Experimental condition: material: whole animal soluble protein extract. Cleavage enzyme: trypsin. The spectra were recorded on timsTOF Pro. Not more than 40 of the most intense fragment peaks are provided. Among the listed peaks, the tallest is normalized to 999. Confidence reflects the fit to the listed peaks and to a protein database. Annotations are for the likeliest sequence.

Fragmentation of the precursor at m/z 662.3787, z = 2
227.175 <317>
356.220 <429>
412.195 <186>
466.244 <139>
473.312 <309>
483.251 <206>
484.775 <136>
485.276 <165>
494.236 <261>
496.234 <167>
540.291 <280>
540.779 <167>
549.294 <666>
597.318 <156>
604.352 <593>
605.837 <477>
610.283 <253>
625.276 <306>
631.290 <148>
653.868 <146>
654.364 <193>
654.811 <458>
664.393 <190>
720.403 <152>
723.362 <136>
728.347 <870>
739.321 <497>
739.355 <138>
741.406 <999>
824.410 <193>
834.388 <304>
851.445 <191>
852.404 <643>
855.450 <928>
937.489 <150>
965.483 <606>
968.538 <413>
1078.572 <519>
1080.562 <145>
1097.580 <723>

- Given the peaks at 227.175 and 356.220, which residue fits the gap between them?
  Observed difference: 129.045. Matching residue: glutamate (E). Residue mass: 129.043.

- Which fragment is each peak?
    227.18 b2
  356.22 b3
  473.31 y4
  483.25 b8++
  484.78 y8++
  485.28 y8++ 13C
  494.24 int. ELNH
  496.23 int. LNHM
  540.29 y9-H2O++
  540.78 y9-NH3++
  549.29 y9++
  597.32 y10-NH3++
  604.35 y5
  605.84 y10++
  653.87 parent-NH3++
  654.36 parent-NH3++ 13C
  720.40 b6
  741.41 y6
  851.45 b7
  855.45 y7
  937.49 a8
  965.48 b8
  968.54 y8
  1078.57 b9
  1080.56 y9-NH3
  1097.58 y9

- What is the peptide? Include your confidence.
  LIELNHMNIVK
Confidence: firm

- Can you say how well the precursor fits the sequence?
  The computed m/z is 662.3763; the error is therefore +3.6 ppm.